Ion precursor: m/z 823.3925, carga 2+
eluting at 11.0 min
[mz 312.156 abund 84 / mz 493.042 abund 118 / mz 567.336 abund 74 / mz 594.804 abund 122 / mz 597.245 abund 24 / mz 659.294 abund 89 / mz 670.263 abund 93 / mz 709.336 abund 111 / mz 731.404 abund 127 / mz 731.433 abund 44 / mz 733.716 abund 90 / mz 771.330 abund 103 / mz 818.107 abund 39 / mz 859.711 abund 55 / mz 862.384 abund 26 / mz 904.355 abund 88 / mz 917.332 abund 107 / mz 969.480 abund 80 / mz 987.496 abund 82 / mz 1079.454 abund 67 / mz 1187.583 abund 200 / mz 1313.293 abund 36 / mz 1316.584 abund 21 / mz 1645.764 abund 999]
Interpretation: DLTEAEEQYAHALR (prob. 90%)
Modified residues: none | Formula: C70H108N20O26 | Matched intensity: 27% | Backbone bonds with an ion: 4 of 13 | Protein: Dynein regulatory complex subunit 2 (Ccdc65, Q8VHI7) | Residues: 108-121 | Taxon: Mus musculus | Order taken from the database: D1-L2, T3-E4, A5-E6, E7-Y9, A10-R14
Labelled peaks:
312.156: b3-H2O
567.336: y5
659.294: b6
709.336: y12²⁺
969.480: y8-H2O
987.496: y8
1079.454: b9
1187.583: y10

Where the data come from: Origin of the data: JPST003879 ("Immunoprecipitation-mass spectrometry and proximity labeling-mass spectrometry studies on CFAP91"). Sample organism: Mus musculus. Recorded for this sample: method: nanoLC-MS/MS, timsTOF Pro. Proteolysis was carried out with trypsin.